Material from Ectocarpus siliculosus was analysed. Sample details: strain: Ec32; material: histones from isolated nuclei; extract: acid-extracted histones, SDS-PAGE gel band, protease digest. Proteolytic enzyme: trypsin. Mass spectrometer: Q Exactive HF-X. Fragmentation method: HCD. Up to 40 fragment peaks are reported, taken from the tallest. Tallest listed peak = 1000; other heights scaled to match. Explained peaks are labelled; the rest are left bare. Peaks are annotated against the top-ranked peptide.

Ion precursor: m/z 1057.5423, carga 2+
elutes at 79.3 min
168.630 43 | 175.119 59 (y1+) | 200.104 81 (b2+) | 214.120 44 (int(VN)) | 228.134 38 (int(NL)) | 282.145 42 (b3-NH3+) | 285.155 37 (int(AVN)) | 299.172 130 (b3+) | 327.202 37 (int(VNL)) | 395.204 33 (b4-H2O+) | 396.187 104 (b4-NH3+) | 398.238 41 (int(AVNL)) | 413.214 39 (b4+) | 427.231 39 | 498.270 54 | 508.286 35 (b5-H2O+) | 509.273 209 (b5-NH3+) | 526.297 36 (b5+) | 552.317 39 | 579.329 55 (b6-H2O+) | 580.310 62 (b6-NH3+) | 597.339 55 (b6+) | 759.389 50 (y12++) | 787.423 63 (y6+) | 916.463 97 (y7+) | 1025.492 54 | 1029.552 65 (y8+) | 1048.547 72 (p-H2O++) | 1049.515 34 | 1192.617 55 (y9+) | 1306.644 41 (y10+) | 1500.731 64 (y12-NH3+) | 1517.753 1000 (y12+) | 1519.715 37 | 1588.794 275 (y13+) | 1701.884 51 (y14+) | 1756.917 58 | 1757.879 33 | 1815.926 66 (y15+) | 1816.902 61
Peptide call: QAVNLAPNNYIEAQNWLR
Estimated probability: 99%
Other candidates: -
Modified residues: none | Calculated monoisotopic mass: 2113.0705 Da | Precursor mass error: -0.2 ppm | Share of listed intensity explained: 87% | Cleavages seen: 11 of 17 | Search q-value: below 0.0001 | Observed mass: 2113.070 Da | Order not shown by the fragments: Q1-A2, P7-N8, A13-L17